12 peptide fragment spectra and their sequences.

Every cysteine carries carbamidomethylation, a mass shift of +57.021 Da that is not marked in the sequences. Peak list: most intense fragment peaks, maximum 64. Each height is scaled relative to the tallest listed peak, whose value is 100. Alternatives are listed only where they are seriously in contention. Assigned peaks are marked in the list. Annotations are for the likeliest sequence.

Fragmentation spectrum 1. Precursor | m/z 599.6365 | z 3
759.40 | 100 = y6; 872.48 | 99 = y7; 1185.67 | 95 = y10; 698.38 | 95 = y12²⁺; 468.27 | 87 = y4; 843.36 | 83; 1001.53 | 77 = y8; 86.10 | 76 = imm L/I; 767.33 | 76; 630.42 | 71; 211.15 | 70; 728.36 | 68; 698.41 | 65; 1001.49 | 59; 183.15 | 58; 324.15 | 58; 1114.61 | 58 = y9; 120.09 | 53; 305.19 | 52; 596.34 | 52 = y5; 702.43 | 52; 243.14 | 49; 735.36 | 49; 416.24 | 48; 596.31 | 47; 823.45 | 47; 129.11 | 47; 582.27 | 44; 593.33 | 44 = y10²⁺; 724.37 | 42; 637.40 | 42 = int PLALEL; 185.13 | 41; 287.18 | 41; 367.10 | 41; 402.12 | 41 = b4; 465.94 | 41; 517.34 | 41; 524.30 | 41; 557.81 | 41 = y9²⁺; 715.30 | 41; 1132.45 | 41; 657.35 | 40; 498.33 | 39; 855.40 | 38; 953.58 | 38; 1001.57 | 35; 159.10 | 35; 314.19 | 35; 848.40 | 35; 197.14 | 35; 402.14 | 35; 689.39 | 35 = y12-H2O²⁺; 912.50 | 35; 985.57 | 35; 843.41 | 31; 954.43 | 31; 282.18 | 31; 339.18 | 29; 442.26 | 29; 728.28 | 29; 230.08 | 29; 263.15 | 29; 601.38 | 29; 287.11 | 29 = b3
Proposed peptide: GDNDPLALELYQGHVR (99%)
Modified residues: none
Theoretical neutral mass: 1795.8853 Da
Error: +1.3 ppm
Source protein: Slit homolog 3 protein (SLIT3, O75094)

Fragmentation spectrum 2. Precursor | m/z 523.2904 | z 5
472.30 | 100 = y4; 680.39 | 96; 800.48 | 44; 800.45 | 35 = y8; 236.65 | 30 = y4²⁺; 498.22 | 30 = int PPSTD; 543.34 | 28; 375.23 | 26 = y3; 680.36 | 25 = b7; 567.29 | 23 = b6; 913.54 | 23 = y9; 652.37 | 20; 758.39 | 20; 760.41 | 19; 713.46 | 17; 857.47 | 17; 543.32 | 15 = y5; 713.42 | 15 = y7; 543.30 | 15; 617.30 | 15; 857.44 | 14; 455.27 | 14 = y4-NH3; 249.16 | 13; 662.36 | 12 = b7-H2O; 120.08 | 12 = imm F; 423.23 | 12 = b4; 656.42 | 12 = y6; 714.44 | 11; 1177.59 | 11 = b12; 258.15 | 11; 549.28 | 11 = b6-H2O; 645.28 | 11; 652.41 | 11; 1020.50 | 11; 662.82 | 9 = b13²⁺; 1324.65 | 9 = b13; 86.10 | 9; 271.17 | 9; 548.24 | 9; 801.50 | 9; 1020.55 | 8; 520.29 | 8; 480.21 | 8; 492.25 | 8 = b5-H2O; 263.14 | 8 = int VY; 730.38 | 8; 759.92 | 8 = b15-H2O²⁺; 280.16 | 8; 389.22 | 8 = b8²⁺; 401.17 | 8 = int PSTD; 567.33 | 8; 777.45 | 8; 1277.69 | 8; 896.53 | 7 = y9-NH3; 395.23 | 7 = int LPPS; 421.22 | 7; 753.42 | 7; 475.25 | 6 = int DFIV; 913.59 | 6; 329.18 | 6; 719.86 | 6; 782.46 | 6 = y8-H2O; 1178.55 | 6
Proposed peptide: TAHISGLPPSTDFIVYLSGLAPSIR (99%)
Modified residues: none
Theoretical neutral mass: 2611.4010 Da
Error: +5.6 ppm
Source protein: Tenascin (TNC, P24821)

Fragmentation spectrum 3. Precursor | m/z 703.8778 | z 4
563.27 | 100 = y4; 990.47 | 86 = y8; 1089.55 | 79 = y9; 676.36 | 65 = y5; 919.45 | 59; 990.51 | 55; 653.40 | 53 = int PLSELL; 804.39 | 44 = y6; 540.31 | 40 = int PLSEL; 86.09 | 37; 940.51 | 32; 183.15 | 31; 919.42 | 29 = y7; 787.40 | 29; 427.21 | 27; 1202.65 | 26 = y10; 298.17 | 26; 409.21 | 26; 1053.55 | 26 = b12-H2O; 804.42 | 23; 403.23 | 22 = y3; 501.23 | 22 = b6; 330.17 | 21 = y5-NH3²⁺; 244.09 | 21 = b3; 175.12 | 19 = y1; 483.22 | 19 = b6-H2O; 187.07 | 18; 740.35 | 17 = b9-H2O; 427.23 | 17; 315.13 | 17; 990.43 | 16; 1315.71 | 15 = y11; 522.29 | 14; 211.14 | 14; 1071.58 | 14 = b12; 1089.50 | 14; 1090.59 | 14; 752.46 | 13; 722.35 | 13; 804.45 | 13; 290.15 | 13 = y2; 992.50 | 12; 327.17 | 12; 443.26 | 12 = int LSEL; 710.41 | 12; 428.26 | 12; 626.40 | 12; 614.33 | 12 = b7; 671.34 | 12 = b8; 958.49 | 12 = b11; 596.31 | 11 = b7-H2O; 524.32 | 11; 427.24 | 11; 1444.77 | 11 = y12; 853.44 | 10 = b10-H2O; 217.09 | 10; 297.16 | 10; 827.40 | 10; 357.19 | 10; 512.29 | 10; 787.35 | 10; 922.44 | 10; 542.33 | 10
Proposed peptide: GEGTGVLGSLSLPLSELLVADQLCLDR (99%)
Modified residues: only the fixed ones
Theoretical neutral mass: 2811.4688 Da
Error: +4.7 ppm
Source protein: Extended synaptotagmin-1 (ESYT1, Q9BSJ8)

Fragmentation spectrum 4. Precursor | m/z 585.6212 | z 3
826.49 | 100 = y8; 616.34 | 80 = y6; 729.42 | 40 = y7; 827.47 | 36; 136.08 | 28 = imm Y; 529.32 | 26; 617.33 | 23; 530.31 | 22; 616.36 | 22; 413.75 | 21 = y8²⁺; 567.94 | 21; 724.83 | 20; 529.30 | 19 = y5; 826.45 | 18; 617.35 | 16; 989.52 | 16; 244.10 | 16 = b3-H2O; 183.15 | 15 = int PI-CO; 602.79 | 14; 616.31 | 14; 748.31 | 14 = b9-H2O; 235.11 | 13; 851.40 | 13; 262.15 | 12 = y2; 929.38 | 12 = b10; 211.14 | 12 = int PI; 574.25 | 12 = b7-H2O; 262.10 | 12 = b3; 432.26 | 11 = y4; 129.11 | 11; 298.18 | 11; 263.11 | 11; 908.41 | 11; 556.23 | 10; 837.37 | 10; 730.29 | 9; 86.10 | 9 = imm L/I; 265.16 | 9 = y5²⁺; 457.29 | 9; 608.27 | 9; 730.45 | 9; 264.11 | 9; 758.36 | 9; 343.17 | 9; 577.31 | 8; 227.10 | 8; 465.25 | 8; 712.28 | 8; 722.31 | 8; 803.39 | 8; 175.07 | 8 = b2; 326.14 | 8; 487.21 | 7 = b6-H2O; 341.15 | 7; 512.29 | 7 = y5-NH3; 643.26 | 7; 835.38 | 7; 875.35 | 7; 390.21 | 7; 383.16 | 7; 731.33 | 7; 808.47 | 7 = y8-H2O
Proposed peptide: SSSVGSSSSYPISPAVSR (90%)
Modified residues: none
Theoretical neutral mass: 1753.8483 Da
Error: -3.7 ppm
Source protein: Plectin (PLEC, Q15149)

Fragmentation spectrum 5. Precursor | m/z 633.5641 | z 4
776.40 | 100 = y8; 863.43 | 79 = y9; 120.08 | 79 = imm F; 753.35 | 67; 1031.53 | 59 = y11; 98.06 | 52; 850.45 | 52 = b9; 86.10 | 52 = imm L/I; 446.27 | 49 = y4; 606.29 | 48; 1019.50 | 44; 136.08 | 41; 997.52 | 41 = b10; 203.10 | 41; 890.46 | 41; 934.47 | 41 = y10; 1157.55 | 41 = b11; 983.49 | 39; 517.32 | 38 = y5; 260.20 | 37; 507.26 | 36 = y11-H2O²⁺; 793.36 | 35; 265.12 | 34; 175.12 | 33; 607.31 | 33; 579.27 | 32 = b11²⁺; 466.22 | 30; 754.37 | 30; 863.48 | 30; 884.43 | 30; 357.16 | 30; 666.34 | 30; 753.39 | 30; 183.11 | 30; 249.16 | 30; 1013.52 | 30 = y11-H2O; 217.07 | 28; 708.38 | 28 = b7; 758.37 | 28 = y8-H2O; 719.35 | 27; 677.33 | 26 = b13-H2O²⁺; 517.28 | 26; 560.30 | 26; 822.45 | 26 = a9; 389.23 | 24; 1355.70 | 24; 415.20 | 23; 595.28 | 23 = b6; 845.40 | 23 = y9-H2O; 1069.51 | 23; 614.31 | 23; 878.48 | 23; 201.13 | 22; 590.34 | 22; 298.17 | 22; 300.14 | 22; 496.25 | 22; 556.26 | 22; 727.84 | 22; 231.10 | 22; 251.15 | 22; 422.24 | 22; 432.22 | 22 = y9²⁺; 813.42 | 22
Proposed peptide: LASGEHIAAFCLTEPASGSDAASIR (90%)
Modified residues: only the fixed ones
Theoretical neutral mass: 2530.2122 Da
Error: +6.0 ppm
Source protein: Complex I assembly factor ACAD9, mitochondrial (ACAD9, Q9H845)

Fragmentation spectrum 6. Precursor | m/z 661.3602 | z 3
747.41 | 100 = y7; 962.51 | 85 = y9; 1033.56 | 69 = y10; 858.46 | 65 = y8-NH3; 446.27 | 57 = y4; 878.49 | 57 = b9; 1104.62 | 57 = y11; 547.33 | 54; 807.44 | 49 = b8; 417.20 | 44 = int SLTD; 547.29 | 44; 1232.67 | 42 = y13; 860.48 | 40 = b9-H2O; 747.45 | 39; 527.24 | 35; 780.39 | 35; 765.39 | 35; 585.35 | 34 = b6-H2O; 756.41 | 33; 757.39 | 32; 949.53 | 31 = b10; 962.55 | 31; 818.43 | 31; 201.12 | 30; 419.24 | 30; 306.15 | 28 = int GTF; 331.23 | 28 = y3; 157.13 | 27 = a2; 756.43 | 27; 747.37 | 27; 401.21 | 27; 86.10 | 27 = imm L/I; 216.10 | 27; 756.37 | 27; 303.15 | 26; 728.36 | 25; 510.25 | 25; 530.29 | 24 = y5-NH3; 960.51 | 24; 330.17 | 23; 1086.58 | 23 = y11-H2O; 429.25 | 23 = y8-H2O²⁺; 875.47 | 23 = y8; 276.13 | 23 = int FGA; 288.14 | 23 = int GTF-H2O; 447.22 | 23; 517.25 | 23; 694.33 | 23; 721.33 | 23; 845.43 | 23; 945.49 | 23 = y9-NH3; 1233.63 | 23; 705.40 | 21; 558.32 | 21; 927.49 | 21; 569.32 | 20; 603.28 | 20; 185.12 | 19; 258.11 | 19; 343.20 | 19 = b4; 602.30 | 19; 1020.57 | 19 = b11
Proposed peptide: AIGTFLFGAAASQSLTDIAK (99%)
Modified residues: none
Theoretical neutral mass: 1981.0520 Da
Error: +3.4 ppm
Source protein: Phospholipid phosphatase 1 (PLPP1, O14494)

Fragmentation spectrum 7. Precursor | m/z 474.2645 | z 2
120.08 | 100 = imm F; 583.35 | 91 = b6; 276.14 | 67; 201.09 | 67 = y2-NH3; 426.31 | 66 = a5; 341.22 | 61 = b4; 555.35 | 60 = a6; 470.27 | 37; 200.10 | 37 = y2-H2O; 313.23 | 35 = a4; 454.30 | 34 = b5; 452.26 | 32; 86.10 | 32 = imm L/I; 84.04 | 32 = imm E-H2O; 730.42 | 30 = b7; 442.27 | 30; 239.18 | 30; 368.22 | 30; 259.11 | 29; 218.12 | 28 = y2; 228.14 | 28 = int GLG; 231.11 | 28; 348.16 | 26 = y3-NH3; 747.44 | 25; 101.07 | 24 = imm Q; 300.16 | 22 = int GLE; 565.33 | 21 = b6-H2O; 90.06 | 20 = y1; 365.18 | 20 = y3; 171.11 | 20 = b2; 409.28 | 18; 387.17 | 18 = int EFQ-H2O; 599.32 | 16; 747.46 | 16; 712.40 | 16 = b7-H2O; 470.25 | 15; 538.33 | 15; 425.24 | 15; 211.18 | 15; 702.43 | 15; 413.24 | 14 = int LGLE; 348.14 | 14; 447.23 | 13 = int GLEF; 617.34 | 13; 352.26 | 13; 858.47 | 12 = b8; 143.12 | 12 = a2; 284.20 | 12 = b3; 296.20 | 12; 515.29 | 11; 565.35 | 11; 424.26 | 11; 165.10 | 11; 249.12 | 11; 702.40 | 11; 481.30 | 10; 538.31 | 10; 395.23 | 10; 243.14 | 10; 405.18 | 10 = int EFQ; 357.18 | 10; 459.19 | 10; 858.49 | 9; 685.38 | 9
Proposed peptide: LGLGLEFQA (99%)
Modified residues: none
Theoretical neutral mass: 946.5124 Da
Error: +2.2 ppm
Source protein: Non-selective voltage-gated ion channel VDAC1 (VDAC1, P21796)

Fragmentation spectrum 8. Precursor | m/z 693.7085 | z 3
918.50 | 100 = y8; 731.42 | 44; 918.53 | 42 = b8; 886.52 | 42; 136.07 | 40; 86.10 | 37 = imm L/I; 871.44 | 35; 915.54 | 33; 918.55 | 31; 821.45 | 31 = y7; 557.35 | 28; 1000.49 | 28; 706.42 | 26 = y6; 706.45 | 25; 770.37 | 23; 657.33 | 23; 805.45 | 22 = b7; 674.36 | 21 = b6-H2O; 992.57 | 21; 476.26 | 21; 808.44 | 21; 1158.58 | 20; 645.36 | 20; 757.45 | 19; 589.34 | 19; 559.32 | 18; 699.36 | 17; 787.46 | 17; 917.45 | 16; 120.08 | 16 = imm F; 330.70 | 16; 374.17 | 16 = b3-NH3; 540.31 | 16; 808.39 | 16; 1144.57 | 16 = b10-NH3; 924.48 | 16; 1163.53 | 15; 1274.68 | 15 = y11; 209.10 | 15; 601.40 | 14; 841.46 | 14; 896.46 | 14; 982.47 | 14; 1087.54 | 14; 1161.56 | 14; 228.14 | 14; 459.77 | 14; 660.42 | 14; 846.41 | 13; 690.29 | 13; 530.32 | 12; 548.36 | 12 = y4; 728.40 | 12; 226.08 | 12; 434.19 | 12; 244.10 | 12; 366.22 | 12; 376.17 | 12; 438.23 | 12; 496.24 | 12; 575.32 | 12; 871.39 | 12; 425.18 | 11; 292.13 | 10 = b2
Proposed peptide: QYVTSLLLNEPDGTFLLR (90%)
Modified residues: none
Theoretical neutral mass: 2078.1048 Da
Error: -0.5 ppm
Source protein: Signal transducer and activator of transcription 6 (STAT6, P42226)

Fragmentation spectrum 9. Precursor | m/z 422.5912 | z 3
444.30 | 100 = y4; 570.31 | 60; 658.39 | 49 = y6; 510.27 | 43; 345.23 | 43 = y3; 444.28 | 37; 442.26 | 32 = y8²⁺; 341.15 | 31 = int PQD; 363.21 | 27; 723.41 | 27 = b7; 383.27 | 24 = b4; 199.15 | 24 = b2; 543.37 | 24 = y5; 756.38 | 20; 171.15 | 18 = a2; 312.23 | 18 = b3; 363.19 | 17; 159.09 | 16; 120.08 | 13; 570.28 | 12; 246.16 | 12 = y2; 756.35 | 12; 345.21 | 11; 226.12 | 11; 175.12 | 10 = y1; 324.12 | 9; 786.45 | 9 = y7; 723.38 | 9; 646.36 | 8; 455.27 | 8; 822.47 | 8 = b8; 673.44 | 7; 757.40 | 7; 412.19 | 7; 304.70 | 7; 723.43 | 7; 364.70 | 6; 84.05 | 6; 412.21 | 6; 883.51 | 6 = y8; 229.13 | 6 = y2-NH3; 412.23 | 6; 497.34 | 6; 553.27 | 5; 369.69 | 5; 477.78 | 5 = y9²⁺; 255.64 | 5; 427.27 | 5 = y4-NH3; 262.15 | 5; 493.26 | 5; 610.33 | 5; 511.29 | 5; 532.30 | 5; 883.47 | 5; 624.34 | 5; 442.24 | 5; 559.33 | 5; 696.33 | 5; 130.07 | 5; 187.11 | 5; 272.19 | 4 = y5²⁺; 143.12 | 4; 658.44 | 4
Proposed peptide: VVLAPQDVVVAR (99%)
Modified residues: none
Theoretical neutral mass: 1264.7503 Da
Error: +1.1 ppm
Source protein: Inactive tyrosine-protein kinase 7 (PTK7, Q13308)

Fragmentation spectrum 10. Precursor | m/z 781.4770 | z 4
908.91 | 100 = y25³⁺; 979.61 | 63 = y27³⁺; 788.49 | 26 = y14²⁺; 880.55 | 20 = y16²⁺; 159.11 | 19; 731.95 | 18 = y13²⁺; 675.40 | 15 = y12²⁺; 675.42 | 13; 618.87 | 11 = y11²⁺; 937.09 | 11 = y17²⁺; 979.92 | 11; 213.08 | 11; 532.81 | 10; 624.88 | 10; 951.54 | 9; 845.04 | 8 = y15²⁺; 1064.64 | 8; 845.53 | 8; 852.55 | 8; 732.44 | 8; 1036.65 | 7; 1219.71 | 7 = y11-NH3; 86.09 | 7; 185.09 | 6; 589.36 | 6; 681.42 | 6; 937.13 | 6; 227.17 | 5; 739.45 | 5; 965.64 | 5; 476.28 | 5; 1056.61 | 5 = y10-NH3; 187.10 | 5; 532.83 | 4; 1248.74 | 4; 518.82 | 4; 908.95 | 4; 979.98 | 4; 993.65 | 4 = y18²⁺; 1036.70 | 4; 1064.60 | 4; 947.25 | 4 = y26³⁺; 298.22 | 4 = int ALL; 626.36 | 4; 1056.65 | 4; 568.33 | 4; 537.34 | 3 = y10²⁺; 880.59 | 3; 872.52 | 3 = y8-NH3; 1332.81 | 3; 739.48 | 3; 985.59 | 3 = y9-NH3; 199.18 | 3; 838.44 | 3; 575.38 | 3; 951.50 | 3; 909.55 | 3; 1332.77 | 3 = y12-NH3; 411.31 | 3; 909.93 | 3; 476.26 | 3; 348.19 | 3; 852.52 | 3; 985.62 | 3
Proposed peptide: SVPDPSTRALLLLALLILYALLSRLTGSR (90%)
Modified residues: none
Theoretical neutral mass: 3121.8591 Da
Error: +6.3 ppm
Source protein: Voltage-gated monoatomic cation channel TMEM109 (TMEM109, Q9BVC6)

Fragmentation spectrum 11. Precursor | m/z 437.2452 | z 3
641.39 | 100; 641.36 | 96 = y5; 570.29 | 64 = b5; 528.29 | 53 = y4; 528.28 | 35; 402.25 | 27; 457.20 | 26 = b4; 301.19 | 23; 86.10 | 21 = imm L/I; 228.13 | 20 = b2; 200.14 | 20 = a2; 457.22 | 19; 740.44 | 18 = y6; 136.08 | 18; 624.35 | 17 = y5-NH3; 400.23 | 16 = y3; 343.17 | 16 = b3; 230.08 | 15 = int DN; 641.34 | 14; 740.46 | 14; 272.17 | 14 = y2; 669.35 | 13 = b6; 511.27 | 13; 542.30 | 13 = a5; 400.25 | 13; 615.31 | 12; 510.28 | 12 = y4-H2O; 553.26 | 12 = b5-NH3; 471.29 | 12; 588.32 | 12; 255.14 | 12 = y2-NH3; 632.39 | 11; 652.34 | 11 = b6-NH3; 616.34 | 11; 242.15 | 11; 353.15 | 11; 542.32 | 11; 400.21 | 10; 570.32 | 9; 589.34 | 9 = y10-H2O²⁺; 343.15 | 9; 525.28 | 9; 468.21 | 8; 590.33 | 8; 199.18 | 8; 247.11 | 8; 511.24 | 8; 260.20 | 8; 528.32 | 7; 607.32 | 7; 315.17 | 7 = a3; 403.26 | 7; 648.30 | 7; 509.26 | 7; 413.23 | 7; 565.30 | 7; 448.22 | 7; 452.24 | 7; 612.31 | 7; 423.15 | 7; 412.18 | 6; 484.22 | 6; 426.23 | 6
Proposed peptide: NLDNIVLQQPR (99%)
Modified residues: none
Theoretical neutral mass: 1308.7150 Da
Error: -0.9 ppm
Source protein: Exocyst complex component 6B (EXOC6B, Q9Y2D4)

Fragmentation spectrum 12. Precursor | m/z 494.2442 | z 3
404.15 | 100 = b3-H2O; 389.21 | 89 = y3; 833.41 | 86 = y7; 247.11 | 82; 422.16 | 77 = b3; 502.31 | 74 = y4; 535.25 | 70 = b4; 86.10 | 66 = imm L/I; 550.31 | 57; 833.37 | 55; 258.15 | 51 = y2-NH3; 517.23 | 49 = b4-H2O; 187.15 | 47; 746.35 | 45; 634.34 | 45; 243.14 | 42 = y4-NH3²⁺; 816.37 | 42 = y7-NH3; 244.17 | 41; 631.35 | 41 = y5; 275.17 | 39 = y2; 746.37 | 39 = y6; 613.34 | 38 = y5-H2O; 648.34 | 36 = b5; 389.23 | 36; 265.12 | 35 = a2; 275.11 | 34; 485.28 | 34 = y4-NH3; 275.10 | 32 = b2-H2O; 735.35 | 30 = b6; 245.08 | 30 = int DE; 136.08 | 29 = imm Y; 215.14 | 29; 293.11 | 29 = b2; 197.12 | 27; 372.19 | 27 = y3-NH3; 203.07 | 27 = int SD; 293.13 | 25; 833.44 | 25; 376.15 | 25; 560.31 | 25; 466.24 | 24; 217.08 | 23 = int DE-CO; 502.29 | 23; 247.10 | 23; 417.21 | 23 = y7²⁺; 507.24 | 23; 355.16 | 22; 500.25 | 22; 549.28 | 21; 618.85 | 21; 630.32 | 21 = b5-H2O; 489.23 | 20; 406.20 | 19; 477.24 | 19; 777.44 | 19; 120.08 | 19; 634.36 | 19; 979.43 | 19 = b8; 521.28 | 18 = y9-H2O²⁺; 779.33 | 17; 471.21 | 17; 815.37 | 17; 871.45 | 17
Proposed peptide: EYELLSDELNQK (99%)
Modified residues: none
Theoretical neutral mass: 1479.7093 Da
Error: +1.0 ppm
Source protein: Kinesin-1 heavy chain (KIF5B, P33176)

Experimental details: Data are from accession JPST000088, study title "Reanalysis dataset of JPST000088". organism=Homo sapiens. The proteins underwent trypsin digestion. Measurements were performed with TripleTOF 5600 as the instrument.